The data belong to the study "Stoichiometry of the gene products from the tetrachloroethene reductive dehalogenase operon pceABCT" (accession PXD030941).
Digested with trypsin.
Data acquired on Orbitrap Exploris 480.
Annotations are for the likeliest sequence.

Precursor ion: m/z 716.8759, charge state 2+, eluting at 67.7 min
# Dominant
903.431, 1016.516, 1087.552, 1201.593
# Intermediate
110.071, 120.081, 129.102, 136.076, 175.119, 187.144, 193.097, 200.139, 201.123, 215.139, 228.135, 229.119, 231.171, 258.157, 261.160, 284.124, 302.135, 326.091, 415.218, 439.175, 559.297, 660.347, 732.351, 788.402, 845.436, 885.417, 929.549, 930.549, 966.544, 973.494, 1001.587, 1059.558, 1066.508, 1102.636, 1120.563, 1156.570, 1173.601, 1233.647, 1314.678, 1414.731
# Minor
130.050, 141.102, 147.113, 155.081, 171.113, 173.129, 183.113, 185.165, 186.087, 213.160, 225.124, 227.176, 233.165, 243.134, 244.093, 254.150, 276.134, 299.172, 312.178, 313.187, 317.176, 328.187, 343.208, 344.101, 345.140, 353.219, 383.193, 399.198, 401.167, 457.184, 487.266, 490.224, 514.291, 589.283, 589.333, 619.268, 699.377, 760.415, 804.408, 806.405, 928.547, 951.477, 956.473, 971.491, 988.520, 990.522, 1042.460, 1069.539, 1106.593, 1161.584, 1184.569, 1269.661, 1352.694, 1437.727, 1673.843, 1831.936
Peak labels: 175.119 = y(1) | 490.224 = y(4) | 619.268 = y(5) | 732.351 = y(6) | 845.436 = y(7) | 973.494 = y(8) | 1120.563 = y(9) | 1233.647 = y(10) | 313.187 = b(3) | 956.473 = y(8)-NH3 | 120.081 = imm. F
Potential peptides:
1) QALFQLIEEGER (90%)
Formula: C63H101N17O21
Intensity explained: 12%
Stretches of unproven order: Q1-A2, E9-E11